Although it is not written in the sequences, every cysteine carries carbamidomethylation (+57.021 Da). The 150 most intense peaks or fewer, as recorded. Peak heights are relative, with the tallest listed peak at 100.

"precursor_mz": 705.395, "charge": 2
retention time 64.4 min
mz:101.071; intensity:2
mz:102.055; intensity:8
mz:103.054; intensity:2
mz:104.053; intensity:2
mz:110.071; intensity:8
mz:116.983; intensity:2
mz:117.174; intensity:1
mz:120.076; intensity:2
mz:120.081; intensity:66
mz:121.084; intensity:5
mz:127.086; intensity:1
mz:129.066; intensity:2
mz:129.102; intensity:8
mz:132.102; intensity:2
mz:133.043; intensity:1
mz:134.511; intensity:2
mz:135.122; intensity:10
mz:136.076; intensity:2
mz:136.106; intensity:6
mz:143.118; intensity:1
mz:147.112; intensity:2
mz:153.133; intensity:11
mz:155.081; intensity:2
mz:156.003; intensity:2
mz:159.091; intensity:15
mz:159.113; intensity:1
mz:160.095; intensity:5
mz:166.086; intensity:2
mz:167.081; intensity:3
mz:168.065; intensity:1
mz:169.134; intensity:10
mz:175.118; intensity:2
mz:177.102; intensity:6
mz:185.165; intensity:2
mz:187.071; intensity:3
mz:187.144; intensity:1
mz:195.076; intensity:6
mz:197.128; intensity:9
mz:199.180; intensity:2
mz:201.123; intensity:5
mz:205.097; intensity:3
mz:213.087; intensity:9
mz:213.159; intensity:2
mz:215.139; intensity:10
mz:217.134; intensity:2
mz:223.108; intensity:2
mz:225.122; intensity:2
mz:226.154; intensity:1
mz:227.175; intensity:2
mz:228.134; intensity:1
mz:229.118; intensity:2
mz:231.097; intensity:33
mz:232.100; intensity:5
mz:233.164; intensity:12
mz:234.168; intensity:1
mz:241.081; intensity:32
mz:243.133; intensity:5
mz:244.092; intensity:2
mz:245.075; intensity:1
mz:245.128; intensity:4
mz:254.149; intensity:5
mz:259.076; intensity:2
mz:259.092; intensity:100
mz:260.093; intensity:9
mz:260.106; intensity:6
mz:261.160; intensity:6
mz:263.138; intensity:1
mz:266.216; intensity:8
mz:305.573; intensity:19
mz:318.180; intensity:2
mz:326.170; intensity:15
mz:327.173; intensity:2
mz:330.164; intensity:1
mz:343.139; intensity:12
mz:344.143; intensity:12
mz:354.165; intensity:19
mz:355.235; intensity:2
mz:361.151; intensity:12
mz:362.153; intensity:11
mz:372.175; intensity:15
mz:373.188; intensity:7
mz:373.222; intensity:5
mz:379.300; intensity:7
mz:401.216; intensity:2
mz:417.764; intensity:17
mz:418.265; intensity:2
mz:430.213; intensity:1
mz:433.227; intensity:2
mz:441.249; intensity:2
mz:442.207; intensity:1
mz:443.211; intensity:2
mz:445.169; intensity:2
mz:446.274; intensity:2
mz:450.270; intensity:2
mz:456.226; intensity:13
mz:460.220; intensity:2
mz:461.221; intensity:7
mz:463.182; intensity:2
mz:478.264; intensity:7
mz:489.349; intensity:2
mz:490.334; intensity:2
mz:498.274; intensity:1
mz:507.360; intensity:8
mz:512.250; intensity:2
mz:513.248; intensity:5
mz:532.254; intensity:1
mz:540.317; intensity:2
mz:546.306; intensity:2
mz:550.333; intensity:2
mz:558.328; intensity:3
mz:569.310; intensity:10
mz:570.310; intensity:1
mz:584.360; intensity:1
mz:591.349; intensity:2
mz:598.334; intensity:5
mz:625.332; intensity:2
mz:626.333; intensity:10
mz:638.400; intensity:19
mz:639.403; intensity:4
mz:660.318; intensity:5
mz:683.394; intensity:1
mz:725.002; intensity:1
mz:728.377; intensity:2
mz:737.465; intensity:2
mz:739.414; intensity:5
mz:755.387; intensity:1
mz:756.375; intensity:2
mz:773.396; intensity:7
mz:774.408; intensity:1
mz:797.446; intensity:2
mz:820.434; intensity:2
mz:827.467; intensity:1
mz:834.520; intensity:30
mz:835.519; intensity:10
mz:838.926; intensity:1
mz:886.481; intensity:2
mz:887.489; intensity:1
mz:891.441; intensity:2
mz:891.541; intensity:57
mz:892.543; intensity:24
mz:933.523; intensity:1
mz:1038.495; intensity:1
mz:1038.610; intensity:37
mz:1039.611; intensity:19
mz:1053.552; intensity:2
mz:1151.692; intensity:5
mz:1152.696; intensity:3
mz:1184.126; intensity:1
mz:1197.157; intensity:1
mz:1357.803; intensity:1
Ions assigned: y1 at 153.133; y2 at 266.216; y3 at 379.300; y4 at 507.360; y5 at 638.400; y6 at 737.465; y7 at 834.520; y7²⁺ at 417.764; y8 at 891.541; y8²⁺ at 446.274; y9 at 1038.610; y10 at 1151.692; b2 at 259.092; b3 at 372.175; y1-H2O at 135.122; y1-NH3 at 136.106; y4-H2O at 489.349; y4-NH3 at 490.334; b2-H2O at 241.081; b3-H2O at 354.165; a1 at 102.055; a2 at 231.097; int. GP-CO at 127.086; int. GP at 155.081; int. PV-CO at 169.134; int. FG-CO at 177.102; int. PV at 197.128; int. IL-CO at 199.180; int. FG at 205.097; int. EI-CO at 215.139; int. EI-H2O at 225.122; int. IL at 227.175; int. IF-CO at 233.164; int. EI at 243.133; int. GPV at 254.149; int. MQ at 260.106; int. IF at 261.160; int. IFG at 318.180; int. QIL at 355.235; int. MQI at 373.188; int. FGPV at 401.216; int. PVMQ at 456.226; int. PVMQI at 569.310; imm Q at 101.071; imm M at 104.053; imm F at 120.081; imm F 13C at 121.084; a2 13C at 232.100; int. IF-CO 13C at 234.168; b2 13C at 260.093; y7²⁺ 13C at 418.265; int. PVMQI 13C at 570.310; y5 13C at 639.403; y7 13C at 835.519; y8 13C at 892.543; y9 13C at 1039.611; y10 13C at 1152.696
Plausible peptides:
* EEIFGPVMQILK(+6), confident, 99%
Mods: a heavy SILAC label on K12
Explained intensity: 69%
Cleavages seen: 10 of 11
From protein: Aldehyde dehydrogenase, mitochondrial (Aldh2, P47738)
Observed mass: 1408.775 Da
Order not fixed by the main ion series: none

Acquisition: The sample analysed here came from Mus musculus. Sample conditions: treatment: pulsed SILAC heavy lysine diet. Enzyme used for proteolysis: trypsin. Fragmentation technique: HCD.